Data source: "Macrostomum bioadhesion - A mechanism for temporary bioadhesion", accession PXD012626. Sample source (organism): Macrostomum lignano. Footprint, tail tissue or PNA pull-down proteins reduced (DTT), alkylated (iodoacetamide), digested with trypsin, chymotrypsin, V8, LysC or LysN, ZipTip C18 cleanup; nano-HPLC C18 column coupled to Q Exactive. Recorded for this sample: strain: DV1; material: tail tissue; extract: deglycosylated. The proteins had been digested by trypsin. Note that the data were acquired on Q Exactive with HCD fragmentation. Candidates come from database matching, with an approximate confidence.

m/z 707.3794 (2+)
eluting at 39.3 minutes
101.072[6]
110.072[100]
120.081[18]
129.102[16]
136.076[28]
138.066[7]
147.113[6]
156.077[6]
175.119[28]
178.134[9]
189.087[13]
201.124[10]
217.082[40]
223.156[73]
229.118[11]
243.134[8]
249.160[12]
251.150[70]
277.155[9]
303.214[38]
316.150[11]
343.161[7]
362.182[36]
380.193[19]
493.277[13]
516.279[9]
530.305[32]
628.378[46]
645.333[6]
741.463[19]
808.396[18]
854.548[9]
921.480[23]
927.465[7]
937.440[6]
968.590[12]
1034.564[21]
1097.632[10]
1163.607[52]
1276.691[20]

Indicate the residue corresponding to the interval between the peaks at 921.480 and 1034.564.
The observed gap, 113.084, agrees with the residue mass of leucine or isoleucine (L/I), 113.084.

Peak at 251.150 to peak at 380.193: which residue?
The observed gap, 129.043, agrees with the residue mass of glutamate (E), 129.043.

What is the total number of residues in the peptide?
11 residues long.

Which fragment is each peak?
| m/z | ion |
|---|---|
| 101.07 | Q immonium |
| 110.07 | H immonium |
| 136.08 | Y immonium |
| 175.12 | y1 |
| 201.12 | internal DI-CO |
| 223.16 | a2 |
| 229.12 | internal DI |
| 243.13 | internal LE |
| 249.16 | internal IY-CO |
| 251.15 | b2 |
| 277.16 | internal IY |
| 343.16 | internal DIN |
| 362.18 | b3-H2O |
| 380.19 | b3 |
| 493.28 | b4 |
| 530.31 | y4 |
| 645.33 | y5 |
| 808.40 | y6 |
| 921.48 | y7 |
| 1034.56 | y8 |
| 1163.61 | y9 |
| 1276.69 | y10 |

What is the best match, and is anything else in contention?
- HLEIIYDINQR | 99%

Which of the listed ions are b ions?
b2, b3 and b4.

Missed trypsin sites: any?
No.